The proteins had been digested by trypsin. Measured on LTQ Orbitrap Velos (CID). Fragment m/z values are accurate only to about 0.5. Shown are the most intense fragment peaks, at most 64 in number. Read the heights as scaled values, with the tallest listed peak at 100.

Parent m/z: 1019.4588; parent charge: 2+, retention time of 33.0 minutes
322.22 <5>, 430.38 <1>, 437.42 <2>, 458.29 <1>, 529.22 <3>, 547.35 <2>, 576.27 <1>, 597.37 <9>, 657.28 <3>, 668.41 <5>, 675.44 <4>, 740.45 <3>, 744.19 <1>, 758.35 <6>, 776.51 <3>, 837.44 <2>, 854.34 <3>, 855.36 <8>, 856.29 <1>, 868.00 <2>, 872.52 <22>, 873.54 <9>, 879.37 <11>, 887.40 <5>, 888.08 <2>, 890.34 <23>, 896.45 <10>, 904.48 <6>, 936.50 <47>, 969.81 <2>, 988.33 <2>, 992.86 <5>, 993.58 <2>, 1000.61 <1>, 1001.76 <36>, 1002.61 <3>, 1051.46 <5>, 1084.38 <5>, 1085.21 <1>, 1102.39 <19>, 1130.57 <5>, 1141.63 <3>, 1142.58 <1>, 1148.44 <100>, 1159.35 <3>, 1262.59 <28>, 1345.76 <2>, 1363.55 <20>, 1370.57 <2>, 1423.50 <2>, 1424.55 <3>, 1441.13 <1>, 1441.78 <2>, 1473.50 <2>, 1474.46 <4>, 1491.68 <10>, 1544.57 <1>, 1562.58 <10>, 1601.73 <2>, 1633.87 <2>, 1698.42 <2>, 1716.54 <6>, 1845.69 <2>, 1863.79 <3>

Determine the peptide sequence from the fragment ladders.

The precursor ion at m/z 1019.4588 carries charge 2+, so its neutral mass is 2036.903 Da.

Take water plus a proton (19.018) as the start and read the y series from the C-terminus:
y2 322.22: +303.20 = possibly F + R, or M(+15.99) + R (order not shown)
y4 597.37: +275.15 = possibly C(+57.02) + D, or F + K/Q, or K/Q + M(+15.99) (order not shown)
y5 668.41: +71.04 = A
y7 879.37: +210.96 = possibly N + P (order not shown)
y8 936.50: +57.13 = G
y9 1051.46: +114.96 = D
y10 1148.44: +96.98 = P
y11 1262.59: +114.15 = N
y12 1363.55: +100.96 = T
y13 1491.68: +128.13 = K/Q
y14 1562.58: +70.90 = A
From the last y ion up to MH+: 475.33 = a gap of unknown composition

Beginning at a proton (1.007), read the b ions from the N-terminus:
b(n) 547.35: +546.34 = a gap of unknown composition
b(n) 675.44: +128.09 = K/Q
b(n) 776.51: +101.07 = T
b(n) 890.34: +113.83 = N
b(n) 1102.39: +212.05 = possibly D + P, or L/I + V (order not shown)
b(n) 1159.35: +56.96 = G
b(n) 1370.57: +211.22 = possibly N + P (order not shown)
b(n) 1441.78: +71.21 = A
b(n) 1601.73: +159.95 = C(+57.02)
b(n) 1863.79: +262.06 = possibly D + F, or D + M(+15.99), or M + M, or V + Y (order not shown)
How far from the last b ion to MH+ minus water? 156.11 = R

Given the precursor mass, the b ion at 1601.73 and the y ion at 322.22 break bonds that are 114.97 apart: D
Given the precursor mass, the b ion at 1863.79 and the y ion at 322.22 break bonds that are 147.09 apart: F

Partial sequence: [475.33]A(K/Q)TNPDG[211.22]AC(+57.02)DFR.

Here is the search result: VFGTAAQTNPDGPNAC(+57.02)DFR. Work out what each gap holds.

VFGTA accounts for the 475.33 gap (calc. 475.243).
PN accounts for the 211.22 gap (calc. 211.096).
The whole peptide comes to 2036.901 Da, against 2036.903 measured.

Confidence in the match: 0.99
Peak identities: 322.22 -> y(2); 458.29 -> b(5)-H2O; 529.22 -> b(6)-H2O; 547.35 -> b(6); 597.37 -> y(4); 657.28 -> b(7)-H2O; 668.41 -> y(5); 675.44 -> b(7); 758.35 -> b(8)-H2O; 776.51 -> b(8); 872.52 -> b(9)-H2O; 873.54 -> b(9)-H2O M+1; 879.37 -> y(7); 887.40 -> y(17)-H2O++; 890.34 -> b(9); 896.45 -> y(17)++; 936.50 -> y(8); 1051.46 -> y(9); 1084.38 -> b(11)-H2O; 1085.21 -> b(11)-H2O M+1; 1102.39 -> b(11); 1130.57 -> y(10)-H2O; 1141.63 -> b(12)-H2O; 1148.44 -> y(10); 1159.35 -> b(12); 1262.59 -> y(11); 1363.55 -> y(12); 1370.57 -> b(14); 1423.50 -> b(15)-H2O; 1424.55 -> b(15)-NH3; 1441.78 -> b(15); 1491.68 -> y(13); 1562.58 -> y(14); 1601.73 -> b(16); 1845.69 -> b(18)-H2O; 1863.79 -> b(18)